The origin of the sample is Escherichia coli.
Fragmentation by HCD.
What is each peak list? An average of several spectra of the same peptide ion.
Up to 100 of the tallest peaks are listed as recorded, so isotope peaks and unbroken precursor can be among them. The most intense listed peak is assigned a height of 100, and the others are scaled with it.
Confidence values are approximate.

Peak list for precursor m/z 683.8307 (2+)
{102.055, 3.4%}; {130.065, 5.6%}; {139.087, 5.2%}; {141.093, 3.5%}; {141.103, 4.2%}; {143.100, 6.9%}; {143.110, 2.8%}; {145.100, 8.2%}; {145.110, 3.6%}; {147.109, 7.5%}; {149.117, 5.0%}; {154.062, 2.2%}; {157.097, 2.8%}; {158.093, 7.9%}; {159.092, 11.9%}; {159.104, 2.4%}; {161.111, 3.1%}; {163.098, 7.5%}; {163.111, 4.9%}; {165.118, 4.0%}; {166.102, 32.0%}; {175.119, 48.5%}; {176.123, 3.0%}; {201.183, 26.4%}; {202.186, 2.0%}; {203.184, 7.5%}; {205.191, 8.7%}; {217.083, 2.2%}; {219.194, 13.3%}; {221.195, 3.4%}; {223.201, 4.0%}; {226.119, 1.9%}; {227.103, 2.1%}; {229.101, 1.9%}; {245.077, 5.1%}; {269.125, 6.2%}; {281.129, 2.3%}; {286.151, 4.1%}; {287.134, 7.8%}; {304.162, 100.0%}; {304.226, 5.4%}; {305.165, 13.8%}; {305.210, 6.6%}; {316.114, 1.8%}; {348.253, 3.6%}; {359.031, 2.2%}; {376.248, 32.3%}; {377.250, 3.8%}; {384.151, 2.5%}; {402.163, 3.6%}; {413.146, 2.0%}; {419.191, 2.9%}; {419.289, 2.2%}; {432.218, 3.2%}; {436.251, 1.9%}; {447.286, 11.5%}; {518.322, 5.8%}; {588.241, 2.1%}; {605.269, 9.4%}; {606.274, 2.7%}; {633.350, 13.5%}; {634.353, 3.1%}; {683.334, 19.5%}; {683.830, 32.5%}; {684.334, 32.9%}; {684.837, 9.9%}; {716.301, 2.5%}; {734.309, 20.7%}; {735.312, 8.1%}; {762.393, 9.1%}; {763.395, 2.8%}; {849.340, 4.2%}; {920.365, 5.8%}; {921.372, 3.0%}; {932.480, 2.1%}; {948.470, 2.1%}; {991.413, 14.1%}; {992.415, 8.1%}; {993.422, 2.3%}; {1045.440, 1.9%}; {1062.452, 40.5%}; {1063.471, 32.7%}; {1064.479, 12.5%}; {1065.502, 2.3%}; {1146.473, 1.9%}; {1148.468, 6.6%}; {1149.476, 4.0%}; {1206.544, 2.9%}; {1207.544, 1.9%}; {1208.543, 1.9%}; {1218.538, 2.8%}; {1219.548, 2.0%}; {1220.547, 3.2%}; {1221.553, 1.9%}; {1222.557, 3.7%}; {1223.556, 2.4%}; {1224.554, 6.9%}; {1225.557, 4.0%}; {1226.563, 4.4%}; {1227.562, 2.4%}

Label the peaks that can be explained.
175.119 [y1 +R]; 304.162 [y2 +E]; 419.191 [y3 +D]; 605.269 [y4 +W]; 734.309 [y5 +E]; 849.340 [y6 +D]; 920.365 [y7 +A]; 991.413 [y8 +A]; 376.248 [b1 +[iTRAQ8plex]-A]; 447.286 [b2 +A]; 518.322 [b3 +A]; 633.350 [b4 +D]; 762.393 [b5 +E]; 948.470 [b6 +W]; 158.093 [y1-NH3]; 286.151 [y2-H2O]; 287.134 [y2-NH3]; 402.163 [y3-NH3]; 588.241 [y4-NH3]; 716.301 [y5-H2O]; 348.253 [a1]; 419.289 [a2]; 683.830 [p++]; 217.083 [internal DE-CO]; 245.077 [internal DE]; 316.114 [internal ADE]; 102.055 [imm. E]; 159.092 [imm. W]; 305.210 [whole tag]; 176.123 [y1 iso1]; 305.165 [y2 iso1]; 377.250 [b1 iso1]; 606.274 [y4 iso1]; 634.353 [b4 iso1]; 684.334 [p++ iso1]; 684.837 [p++ iso2]; 735.312 [y5 iso1]; 763.395 [b5 iso1]; 921.372 [y7 iso1]; 992.415 [y8 iso1]; 993.422 [y8 iso2]

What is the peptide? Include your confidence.
[iTRAQ8plex]-AAADEWDER - near certain

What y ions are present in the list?
y1, y2, y3, y4, y5, y6, y7 and y8.